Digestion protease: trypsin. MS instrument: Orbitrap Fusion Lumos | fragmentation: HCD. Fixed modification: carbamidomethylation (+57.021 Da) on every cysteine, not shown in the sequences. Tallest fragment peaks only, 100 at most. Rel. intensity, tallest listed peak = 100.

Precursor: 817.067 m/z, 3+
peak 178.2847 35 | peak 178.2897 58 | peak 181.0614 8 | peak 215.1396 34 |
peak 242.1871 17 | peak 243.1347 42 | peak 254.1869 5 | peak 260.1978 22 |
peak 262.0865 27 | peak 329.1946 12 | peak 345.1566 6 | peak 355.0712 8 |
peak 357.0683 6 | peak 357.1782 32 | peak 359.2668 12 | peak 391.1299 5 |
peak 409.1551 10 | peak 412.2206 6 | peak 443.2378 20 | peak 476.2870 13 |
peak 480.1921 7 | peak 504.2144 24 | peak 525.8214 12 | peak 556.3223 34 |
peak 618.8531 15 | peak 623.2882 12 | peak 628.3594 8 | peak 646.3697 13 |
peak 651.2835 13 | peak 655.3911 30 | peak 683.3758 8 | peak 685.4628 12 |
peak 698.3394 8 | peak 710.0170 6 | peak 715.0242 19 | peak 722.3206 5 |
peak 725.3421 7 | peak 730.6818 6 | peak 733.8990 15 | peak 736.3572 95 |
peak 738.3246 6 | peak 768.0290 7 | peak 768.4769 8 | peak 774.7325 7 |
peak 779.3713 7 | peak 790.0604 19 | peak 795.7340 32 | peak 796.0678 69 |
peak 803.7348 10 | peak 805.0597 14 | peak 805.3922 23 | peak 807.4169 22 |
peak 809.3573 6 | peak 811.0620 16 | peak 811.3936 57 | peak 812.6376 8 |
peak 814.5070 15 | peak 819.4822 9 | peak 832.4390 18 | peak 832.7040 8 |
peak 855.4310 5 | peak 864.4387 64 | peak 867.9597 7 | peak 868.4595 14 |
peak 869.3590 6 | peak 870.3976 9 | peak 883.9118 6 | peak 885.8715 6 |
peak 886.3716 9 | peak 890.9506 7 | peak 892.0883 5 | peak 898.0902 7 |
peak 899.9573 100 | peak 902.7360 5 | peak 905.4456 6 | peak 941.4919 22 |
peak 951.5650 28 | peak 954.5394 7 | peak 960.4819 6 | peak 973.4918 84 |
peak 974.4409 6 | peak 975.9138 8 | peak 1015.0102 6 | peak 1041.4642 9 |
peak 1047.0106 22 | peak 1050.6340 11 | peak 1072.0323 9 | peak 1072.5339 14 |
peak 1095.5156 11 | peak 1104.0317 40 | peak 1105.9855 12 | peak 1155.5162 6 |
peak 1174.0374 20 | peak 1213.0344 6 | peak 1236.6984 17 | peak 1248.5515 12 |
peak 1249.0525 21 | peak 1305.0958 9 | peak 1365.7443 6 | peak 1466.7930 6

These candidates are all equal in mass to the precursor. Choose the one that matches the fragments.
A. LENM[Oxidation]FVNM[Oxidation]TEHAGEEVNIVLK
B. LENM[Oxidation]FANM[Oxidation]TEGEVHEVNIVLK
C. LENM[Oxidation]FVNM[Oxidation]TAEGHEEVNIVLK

B, i.e. LENM[Oxidation]FANM[Oxidation]TEGEVHEVNIVLK. b and y ions matched in the spectrum: 13 for A, 25 for B and 13 for C.

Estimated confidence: 0.99
Matched peaks: a2 at 215.1396 | y2-H2O at 242.1871 | b2 at 243.1347 | y2 at 260.1978 | int NM[Oxidation] at 262.0865 | b3 at 357.1782 | y3 at 359.2668 | int ENM[Oxidation] at 391.1299 | int NM[Oxidation]F at 409.1551 | y8++ at 476.2870 | int NM[Oxidation]FA at 480.1921 | b4 at 504.2144 | y9++ at 525.8214 | y11++ at 618.8531 | a5 at 623.2882 | b5 at 651.2835 | y12++ at 683.3758 | y6 at 685.4628 | y18+++ at 698.3394 | b6 at 722.3206 | y13++ at 733.8990 | y19+++ at 736.3572 | y20+++ at 779.3713 | p-CH4SO+++ at 795.7340 | p-CH4SO+++ M+1 at 796.0678 | y14++ at 807.4169 | p-H2O+++ at 811.0620 | p-NH3+++ at 811.3936 | y7 at 814.5070 | y15-CH4SO++ at 832.4390 | y15-H2O++ at 855.4310 | y15++ at 864.4387 | y16-CH4SO++ at 867.9597 | y16-H2O++ at 890.9506 | y16++ at 899.9573 | y17-CH4SO++ at 941.4919 | y8 at 951.5650 | y17++ at 973.4918 | y18-CH4SO++ at 1015.0102 | y18++ at 1047.0106 | y9 at 1050.6340 | y19-CH4SO++ at 1072.0323 | y19-CH4SO++ M+1 at 1072.5339 | y19++ at 1104.0317 | y11 at 1236.6984 | y12 at 1365.7443 | y13 at 1466.7930